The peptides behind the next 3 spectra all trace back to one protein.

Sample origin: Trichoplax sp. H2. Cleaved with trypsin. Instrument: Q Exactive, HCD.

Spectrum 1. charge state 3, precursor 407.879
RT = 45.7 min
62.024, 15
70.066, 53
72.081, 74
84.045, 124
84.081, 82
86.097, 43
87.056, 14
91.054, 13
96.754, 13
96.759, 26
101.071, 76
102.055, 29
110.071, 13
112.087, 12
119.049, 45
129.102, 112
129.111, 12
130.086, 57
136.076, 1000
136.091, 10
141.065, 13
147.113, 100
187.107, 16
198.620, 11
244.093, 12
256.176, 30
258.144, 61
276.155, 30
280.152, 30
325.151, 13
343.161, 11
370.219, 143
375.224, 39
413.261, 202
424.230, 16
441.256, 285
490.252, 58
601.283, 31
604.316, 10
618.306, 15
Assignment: RVNAYQDVEK (secure)
Fragment annotation:
- V immonium, 72.08
- E-H2O immonium, 84.05
- K-NH3 immonium, 84.08
- N immonium, 87.06
- Q immonium, 101.07
- E immonium, 102.06
- R-NH3 immonium, 112.09
- y1-H2O, 129.10
- a1, 129.11
- y1-NH3, 130.09
- Y immonium, 136.08
- y1, 147.11
- int(QD), 244.09
- b2, 256.18
- y2-H2O, 258.14
- y2, 276.16
- int(QDV), 343.16
- b3, 370.22
- y3, 375.22
- a4, 413.26
- b4-NH3, 424.23
- b4, 441.26
- y4, 490.25
- y5-NH3, 601.28
- b5, 604.32
- y5, 618.31

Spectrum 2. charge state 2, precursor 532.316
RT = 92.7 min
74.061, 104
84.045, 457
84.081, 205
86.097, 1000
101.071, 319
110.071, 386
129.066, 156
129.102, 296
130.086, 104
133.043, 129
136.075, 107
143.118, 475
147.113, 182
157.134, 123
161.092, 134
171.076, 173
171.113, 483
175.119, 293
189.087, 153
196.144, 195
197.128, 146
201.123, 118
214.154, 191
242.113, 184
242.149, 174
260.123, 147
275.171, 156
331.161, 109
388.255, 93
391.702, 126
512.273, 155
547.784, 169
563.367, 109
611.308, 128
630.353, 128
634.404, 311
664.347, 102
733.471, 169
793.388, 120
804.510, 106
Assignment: TSAAVAFLKR (secure)
Fragment annotation:
- a1, 74.06
- K-NH3 immonium, 84.08
- L/I immonium, 86.10
- a2, 161.09
- b2-H2O, 171.08
- y1, 175.12
- b2, 189.09
- b3-H2O, 242.11
- int(AAV), 242.15
- b3, 260.12
- b4, 331.16
- y4, 563.37
- y5, 634.40
- y6, 733.47
- y7, 804.51

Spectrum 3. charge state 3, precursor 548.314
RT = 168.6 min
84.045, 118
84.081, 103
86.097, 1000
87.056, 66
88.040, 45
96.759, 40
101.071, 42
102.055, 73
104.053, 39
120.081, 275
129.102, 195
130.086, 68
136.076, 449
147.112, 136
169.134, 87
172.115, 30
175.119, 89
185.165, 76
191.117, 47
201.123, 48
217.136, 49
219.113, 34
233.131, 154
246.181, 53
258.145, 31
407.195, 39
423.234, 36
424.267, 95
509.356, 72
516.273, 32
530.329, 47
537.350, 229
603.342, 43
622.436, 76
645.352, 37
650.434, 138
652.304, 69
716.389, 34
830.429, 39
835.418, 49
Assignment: RGPLIIYNADNGIVK (secure)
Fragment annotation:
- K-NH3 immonium, 84.08
- L/I immonium, 86.10
- N immonium, 87.06
- D immonium, 88.04
- y1-H2O, 129.10
- y1-NH3, 130.09
- Y immonium, 136.08
- y1, 147.11
- y2, 246.18
- b4, 424.27
- a5, 509.36
- y5, 530.33
- b5, 537.35
- a6, 622.44
- y6, 645.35
- b6, 650.43
- y7, 716.39
- y8, 830.43

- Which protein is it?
  Large ribosomal subunit protein uL4 C-terminal domain-containing protein (TRIADDRAFT_63312, B3RZ62, Trichoplax adhaerens).

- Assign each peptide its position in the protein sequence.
  TSAAVAFLKR (141-150), RVNAYQDVEK (150-159), RGPLIIYNADNGIVK (182-196).

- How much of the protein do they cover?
  10% of the sequence (34 out of 349 residues).